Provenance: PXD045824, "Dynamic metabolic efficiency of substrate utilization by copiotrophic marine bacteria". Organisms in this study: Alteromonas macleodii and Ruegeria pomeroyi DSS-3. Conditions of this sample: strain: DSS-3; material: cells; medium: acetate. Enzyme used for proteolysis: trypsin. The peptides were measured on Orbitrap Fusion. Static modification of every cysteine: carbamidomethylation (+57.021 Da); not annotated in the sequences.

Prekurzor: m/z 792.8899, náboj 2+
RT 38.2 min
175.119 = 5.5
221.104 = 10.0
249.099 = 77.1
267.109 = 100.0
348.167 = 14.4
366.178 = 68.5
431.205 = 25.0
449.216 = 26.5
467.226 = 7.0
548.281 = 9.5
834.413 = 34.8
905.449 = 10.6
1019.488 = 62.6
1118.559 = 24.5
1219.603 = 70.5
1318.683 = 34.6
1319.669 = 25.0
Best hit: EHVTVNAGTAGGGGTTR (confident, 99%)
Modified residues: none
Elemental formula: C63H105N23O25
Precursor mass error: +0.0 ppm
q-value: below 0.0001
Source protein: Acyl-[acyl-carrier-protein]--UDP-N-acetylglucosamine O-acyltransferase (lpxA, Q5LSU3)
Organism: Ruegeria pomeroyi
Neutral mass: 1583.765 Da
Peak annotations: y1 175.119 | b2-18 249.099 | b2 267.109 | b3-18 348.167 | b3 366.178 | b4-18 449.216 | b4 467.226 | y6 548.281 | y10 834.413 | y11 905.449 | y12 1019.488 | y13 1118.559 | y14 1219.603 | y15 1318.683